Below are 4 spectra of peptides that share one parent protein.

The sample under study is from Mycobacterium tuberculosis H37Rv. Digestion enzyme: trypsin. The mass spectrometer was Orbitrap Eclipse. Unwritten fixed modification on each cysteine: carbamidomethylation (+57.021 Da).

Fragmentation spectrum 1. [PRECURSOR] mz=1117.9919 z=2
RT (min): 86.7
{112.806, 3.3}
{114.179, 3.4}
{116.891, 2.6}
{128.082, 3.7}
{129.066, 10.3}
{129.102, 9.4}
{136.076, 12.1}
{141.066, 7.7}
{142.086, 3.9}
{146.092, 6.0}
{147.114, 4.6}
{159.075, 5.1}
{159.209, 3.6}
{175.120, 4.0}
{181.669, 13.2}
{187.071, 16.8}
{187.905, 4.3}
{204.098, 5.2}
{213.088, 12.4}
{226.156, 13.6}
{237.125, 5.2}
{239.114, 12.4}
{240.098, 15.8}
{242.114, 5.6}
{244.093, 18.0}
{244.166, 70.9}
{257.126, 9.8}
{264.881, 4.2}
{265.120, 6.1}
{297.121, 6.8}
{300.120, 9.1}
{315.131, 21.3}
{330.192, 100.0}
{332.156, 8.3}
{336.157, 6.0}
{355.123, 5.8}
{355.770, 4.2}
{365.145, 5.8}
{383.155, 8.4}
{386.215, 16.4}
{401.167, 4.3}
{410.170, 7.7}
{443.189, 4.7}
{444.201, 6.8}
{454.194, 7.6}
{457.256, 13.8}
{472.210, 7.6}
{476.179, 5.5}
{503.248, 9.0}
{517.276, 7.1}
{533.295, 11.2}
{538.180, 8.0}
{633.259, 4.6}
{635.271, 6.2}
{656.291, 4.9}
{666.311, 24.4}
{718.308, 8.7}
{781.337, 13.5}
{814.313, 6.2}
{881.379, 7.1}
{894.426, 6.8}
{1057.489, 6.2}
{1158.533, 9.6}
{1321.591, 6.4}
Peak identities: [(147.11, "y(1) +K"), (244.17, "y(2) +P"), (503.25, "y(5) +GSD"), (666.31, "y(6) +Y"), (781.34, "y(7) +D"), (894.43, "y(8) +I"), (1057.49, "y(9) +Y"), (1158.53, "y(10) +T"), (1321.59, "y(11) +Y"), (187.07, "b(2) +AD"), (315.13, "b(3) +Q"), (443.19, "b(4) +Q"), (129.10, "y(1)-H2O"), (226.16, "y(2)-H2O"), (297.12, "b(3)-H2O"), (159.08, "a(2)"), (300.12, "PDS internal"), (336.16, "TAY internal"), (401.17, "PDST internal"), (635.27, "PDSTAY internal"), (136.08, "Y immonium")]
Best hit: ADQQPDSTAYTYIDYGSDPK [99%]

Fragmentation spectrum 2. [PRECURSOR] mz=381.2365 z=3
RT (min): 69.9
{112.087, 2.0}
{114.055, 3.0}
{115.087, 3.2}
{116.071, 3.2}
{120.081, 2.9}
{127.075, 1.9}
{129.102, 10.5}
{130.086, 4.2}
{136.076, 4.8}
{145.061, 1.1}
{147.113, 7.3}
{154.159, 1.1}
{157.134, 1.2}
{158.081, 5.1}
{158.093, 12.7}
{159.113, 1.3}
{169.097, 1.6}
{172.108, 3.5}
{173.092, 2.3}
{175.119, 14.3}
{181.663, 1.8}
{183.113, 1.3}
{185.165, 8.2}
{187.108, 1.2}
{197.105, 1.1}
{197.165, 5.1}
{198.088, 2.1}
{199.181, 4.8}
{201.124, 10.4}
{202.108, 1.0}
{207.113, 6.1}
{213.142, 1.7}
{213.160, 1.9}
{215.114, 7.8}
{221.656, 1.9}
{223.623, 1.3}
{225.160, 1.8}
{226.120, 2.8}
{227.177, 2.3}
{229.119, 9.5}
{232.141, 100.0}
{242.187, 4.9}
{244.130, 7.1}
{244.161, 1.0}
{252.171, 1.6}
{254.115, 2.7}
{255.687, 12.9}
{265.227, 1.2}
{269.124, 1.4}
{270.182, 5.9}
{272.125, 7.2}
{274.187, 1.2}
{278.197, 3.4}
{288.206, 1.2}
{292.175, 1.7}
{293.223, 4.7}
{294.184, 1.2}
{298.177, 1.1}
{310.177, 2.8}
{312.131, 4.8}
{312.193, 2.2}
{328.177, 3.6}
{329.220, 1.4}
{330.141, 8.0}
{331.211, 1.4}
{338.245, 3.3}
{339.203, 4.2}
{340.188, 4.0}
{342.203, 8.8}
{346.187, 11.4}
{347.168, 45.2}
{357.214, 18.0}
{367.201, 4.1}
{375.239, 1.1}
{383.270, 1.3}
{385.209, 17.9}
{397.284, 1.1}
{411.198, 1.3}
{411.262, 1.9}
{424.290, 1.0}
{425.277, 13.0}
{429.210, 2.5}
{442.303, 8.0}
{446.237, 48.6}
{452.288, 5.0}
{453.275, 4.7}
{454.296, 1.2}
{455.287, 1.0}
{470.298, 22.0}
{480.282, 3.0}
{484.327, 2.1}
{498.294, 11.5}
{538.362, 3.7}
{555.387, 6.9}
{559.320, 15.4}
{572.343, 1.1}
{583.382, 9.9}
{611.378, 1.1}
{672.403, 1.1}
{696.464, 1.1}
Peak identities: [(175.12, "y(1) +R"), (232.14, "y(2) +G"), (347.17, "y(3) +D"), (446.24, "y(4) +V"), (223.62, "y(4)(2+)"), (559.32, "y(5) +I"), (672.40, "y(6) +L"), (242.19, "b(2) +IK"), (357.21, "b(3) +D"), (470.30, "b(4) +L"), (583.38, "b(5) +L"), (696.46, "b(6) +I"), (158.09, "y(1)-NH3"), (215.11, "y(2)-NH3"), (330.14, "y(3)-NH3"), (429.21, "y(4)-NH3"), (225.16, "b(2)-NH3"), (339.20, "b(3)-H2O"), (340.19, "b(3)-NH3"), (452.29, "b(4)-H2O"), (453.28, "b(4)-NH3"), (329.22, "a(3)"), (442.30, "a(4)"), (555.39, "a(5)"), (185.17, "IV-CO internal"), (199.18, "LL-CO internal"), (201.12, "DL-CO internal"), (213.16, "IV internal"), (227.18, "LL internal"), (229.12, "DL internal"), (244.13, "KD internal"), (272.13, "VDG internal"), (342.20, "DLL internal"), (385.21, "IVDG internal"), (455.29, "DLLI internal"), (112.09, "R-NH3 immonium")]
Best hit: IKDLLIVDGR [99%]

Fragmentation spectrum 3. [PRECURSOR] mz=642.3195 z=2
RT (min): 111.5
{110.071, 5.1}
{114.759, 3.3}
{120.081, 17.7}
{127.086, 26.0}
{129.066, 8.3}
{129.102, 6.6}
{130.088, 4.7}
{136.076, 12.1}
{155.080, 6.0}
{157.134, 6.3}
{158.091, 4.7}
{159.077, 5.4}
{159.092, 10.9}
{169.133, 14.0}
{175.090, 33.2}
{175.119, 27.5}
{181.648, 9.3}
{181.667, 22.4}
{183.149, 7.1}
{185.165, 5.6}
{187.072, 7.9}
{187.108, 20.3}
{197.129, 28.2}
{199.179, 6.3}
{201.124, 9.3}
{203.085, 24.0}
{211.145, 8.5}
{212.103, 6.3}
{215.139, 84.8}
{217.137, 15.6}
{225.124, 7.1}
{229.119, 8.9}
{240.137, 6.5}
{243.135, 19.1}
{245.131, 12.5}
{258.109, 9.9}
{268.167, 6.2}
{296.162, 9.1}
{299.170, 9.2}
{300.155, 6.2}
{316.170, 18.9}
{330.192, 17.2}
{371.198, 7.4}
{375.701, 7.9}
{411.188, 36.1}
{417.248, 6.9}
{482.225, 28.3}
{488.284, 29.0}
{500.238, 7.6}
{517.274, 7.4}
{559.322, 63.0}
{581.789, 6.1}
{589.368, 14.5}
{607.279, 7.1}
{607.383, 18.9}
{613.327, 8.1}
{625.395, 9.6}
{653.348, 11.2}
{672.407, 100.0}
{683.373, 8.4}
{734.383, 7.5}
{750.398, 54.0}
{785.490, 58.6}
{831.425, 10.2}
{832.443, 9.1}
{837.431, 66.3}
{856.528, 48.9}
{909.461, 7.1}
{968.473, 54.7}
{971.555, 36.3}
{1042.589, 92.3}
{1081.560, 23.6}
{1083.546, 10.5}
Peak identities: [(175.12, "y(1) +R"), (653.35, "y(5)"), (750.40, "y(6) +P"), (375.70, "y(6)(2+)"), (837.43, "y(7) +S"), (968.47, "y(8) +M"), (1081.56, "y(9) +L"), (203.09, "b(2) +AM"), (316.17, "b(3) +L"), (158.09, "y(1)-NH3"), (175.09, "a(2)"), (120.08, "F immonium")]
Best hit: AMLMSPMSFLR [99%]
Looks chimeric with: EIADALLAALER [z=2] - b(2) 243.14, y(3) 417.25, y(4) 488.28, b(5) 500.24, y(5) 559.32, y(6) 672.41, y(7) 785.49, y(8) 856.53, y(9) 971.56, y(10) 1042.59

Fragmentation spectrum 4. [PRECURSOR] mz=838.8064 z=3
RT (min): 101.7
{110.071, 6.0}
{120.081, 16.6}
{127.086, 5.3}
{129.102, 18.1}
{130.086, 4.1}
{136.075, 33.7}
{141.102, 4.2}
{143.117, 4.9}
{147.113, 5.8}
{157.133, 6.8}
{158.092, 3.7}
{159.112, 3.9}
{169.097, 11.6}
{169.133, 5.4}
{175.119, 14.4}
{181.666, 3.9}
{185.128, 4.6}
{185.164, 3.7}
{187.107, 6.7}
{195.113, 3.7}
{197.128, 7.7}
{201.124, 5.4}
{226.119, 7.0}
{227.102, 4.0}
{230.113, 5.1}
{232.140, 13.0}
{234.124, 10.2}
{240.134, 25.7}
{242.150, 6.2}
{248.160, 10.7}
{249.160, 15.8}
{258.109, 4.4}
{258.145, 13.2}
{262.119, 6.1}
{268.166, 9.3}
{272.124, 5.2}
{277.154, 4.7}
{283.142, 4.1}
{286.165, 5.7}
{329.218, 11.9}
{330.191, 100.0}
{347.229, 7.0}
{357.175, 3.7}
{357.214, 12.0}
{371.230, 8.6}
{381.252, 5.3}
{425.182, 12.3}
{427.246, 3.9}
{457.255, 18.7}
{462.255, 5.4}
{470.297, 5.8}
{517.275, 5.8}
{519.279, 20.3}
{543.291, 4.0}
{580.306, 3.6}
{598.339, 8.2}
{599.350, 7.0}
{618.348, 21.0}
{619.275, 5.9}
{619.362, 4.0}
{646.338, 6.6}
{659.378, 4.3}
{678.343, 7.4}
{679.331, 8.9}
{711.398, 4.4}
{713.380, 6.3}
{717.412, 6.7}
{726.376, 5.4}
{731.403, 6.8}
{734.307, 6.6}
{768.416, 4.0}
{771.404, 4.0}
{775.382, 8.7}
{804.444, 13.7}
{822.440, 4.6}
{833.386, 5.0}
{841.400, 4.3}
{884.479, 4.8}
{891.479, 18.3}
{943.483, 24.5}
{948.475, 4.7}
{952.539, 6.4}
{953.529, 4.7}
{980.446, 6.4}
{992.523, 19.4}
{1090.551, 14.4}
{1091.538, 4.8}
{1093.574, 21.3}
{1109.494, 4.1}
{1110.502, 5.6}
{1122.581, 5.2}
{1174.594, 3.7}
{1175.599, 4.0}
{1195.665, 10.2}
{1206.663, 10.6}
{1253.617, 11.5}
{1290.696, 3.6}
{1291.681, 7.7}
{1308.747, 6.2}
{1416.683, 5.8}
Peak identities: [(147.11, "y(1) +K"), (248.16, "y(2) +T"), (347.23, "y(3) +V"), (462.26, "y(4) +D"), (519.28, "y(5) +G"), (618.35, "y(6) +V"), (717.41, "y(7) +V"), (804.44, "y(8) +S"), (891.48, "y(9) +S"), (992.52, "y(10) +T"), (1093.57, "y(11) +T"), (1206.66, "y(12) +L"), (187.11, "b(2) +VS"), (258.15, "b(3) +A"), (357.21, "b(4) +V"), (470.30, "b(5) +L"), (713.38, "b(7) +QD"), (1195.67, "b(12)"), (598.34, "b(12)(2+)"), (1308.75, "b(13) +I"), (129.10, "y(1)-H2O"), (130.09, "y(1)-NH3"), (329.22, "y(3)-H2O"), (169.10, "b(2)-H2O"), (240.13, "b(3)-H2O"), (159.11, "a(2)"), (268.17, "PVA internal"), (272.12, "VGD internal"), (357.18, "LQD internal"), (371.23, "SAVL internal"), (381.25, "PVAI internal")]
Best hit: VSAVLQDSKPVAILTTSSVVGDVTK [99%]

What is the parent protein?
Long-chain-fatty-acid--AMP ligase FadD26 (fadD26, P9WQ43).

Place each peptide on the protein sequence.
ADQQPDSTAYTYIDYGSDPK (16-35), VSAVLQDSKPVAILTTSSVVGDVTK (106-130), AMLMSPMSFLR (239-249), IKDLLIVDGR (463-472).

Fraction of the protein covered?
Residues covered: 66; residues in the protein: 583; coverage: 11%.